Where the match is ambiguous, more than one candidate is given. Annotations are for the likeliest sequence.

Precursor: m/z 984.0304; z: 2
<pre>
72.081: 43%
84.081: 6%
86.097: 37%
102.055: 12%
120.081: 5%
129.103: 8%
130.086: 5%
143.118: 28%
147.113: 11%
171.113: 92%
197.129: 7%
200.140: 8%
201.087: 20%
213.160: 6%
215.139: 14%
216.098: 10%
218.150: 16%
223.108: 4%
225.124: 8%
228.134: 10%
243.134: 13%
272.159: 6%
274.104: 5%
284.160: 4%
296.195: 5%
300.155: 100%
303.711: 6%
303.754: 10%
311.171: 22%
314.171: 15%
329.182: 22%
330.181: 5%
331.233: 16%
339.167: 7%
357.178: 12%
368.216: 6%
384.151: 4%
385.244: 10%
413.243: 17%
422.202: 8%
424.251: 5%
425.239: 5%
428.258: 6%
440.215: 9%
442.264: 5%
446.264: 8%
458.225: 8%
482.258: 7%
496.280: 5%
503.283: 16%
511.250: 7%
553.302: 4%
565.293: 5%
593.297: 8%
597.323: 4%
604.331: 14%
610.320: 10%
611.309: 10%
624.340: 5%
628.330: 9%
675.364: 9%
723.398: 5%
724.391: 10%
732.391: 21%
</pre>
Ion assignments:
147.113 → y1
218.150 → y2
331.233 → y3
446.264 → y4
503.283 → y5
604.331 → y6
675.364 → y7
732.391 → y8
171.113 → b2
300.155 → b3
413.243 → b4
628.330 → b6
129.103 → y1-H2O
130.086 → y1-NH3
200.140 → y2-H2O
428.258 → y4-H2O
610.320 → b6-H2O
611.309 → b6-NH3
723.398 → b7-H2O
724.391 → b7-NH3
143.118 → a2
272.159 → a3
385.244 → a4
197.129 → int(TL-H2O)
201.087 → int(AE)
213.160 → int(LV)
215.139 → int(TL)
216.098 → int(NT)
225.124 → int(EL-H2O)
228.134 → int(LN)
243.134 → int(EL)
274.104 → int(TGD)
311.171 → int(LNT-H2O)
314.171 → int(AEL)
329.182 → int(LNT)
339.167 → int(ELN-H2O)
357.178 → int(ELN)
442.264 → int(LNTL)
458.225 → int(ELNT)
72.081 → immonium V
84.081 → immonium K-NH3
86.097 → immonium L/I
102.055 → immonium E
120.081 → immonium F
Peptide: VAELNTLVTFFGATGDLAK - 99%
Modified residues: none
Chemical formula: C90H143N21O28
Calculated mass: 1966.0411 Da
Intensity explained: 86%
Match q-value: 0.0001
Organism: Fructobacillus tropaeoli
Measured neutral mass: 1966.046 Da

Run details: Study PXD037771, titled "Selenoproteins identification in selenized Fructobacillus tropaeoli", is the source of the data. Derived from Fructobacillus tropaeoli. The digesting enzyme was trypsin. Data were collected with HCD fragmentation on Q Exactive HF.